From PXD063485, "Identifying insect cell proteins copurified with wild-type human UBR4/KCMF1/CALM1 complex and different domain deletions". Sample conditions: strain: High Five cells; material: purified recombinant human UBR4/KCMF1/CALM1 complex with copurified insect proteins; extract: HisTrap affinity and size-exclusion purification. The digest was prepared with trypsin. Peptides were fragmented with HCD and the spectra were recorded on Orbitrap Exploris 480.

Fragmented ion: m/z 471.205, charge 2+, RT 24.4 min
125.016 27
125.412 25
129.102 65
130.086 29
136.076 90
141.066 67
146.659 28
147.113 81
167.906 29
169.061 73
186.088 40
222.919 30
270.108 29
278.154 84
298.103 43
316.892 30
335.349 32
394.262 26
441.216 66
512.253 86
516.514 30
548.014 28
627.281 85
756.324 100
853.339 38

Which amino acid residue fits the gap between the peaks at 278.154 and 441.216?
The two peaks differ by 163.062; this matches tyrosine (Y), residue mass 163.063.

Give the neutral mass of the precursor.
Mass (neutral) 940.395 Da, computed as (m/z − 1.00728) × 2.

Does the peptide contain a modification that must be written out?
No modifications to list.

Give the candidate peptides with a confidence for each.
ANEDAYMK
Estimated confidence: very strong
Also possible: none close

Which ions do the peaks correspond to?
* 756.324 = y6
* 136.076 = immonium Y
* 512.253 = y4
* 627.281 = y5
* 278.154 = y2
* 147.113 = y1
* 169.061 = b2-17
* 441.216 = y3
* 129.102 = y1-18
* 298.103 = b3-17
* 186.088 = b2
* 853.339 = y7-17
* 130.086 = y1-17

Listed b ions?
b2.

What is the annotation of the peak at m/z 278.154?
The peak at m/z 278.154 is assigned to y2, which represents the last 2 residues (MK), charge 1+.

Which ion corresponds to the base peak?
That peak, m/z 756.324, is y6: the last 6 residues (EDAYMK), charge 1+.